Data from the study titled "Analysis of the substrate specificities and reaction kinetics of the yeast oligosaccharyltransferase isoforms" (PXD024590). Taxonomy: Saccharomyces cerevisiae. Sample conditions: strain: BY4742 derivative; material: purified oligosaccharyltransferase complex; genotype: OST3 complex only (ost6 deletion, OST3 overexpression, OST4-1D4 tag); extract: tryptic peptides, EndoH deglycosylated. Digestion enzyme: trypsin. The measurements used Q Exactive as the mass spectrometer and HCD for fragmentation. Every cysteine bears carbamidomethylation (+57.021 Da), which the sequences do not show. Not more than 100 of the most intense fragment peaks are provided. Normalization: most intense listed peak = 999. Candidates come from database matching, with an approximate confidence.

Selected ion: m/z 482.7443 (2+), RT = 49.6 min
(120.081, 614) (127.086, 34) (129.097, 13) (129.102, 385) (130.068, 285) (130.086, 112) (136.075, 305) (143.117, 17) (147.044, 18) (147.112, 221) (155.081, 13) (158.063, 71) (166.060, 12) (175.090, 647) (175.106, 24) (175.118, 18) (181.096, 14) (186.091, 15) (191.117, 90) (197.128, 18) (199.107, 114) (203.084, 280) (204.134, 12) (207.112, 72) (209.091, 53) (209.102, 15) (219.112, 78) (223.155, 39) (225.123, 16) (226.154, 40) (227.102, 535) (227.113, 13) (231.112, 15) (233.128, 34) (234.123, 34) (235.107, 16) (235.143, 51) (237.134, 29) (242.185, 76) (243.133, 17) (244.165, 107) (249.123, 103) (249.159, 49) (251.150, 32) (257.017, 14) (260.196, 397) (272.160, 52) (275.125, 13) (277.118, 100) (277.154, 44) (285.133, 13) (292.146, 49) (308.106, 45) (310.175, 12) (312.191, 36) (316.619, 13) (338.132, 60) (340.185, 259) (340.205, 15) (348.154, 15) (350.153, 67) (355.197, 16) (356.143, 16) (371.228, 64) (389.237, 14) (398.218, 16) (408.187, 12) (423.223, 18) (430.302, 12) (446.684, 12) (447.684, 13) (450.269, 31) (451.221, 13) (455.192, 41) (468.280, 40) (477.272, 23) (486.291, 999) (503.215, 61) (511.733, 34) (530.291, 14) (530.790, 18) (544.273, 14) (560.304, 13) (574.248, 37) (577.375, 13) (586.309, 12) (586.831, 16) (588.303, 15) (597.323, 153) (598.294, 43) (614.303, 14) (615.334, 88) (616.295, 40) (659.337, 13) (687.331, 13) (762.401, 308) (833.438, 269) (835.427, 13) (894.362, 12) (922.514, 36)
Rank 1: MAFEPEIK
Chance of being right: 0.99
Monoisotopic mass: 963.4736 Da
Cleavages seen: 7 of 7
From protein: Dolichyl-diphosphooligosaccharide--protein glycosyltransferase subunit SWP1 (SWP1, Q02795)
Location: 94-101
Organism: Saccharomyces cerevisiae
Cleavage: one end was not made by the enzyme
Order not fixed by the main ion series: none
Annotated peaks: imm(F) (120.081), y1-H2O (129.102), y1-NH3 (130.086), y1 (147.112), a2 (175.090), int AF-CO (191.117), int EP-CO (199.107), b2 (203.084), int EP-H2O (209.091), int AF (219.112), int EI-H2O (225.123), int EP (227.102), y2-H2O (242.185), int EI (243.133), int FE-CO (249.123), y2 (260.196), int FE (277.118), int EPE-H2O (338.132), int PEI (340.185), int AFE (348.154), b3 (350.153), int EPE (356.143), y3-H2O (371.228), y3 (389.237), y4-H2O (468.280), y4 (486.291), int FEPE (503.215), y5-H2O (597.323), y5 (615.334), y6 (762.401), y7 (833.438)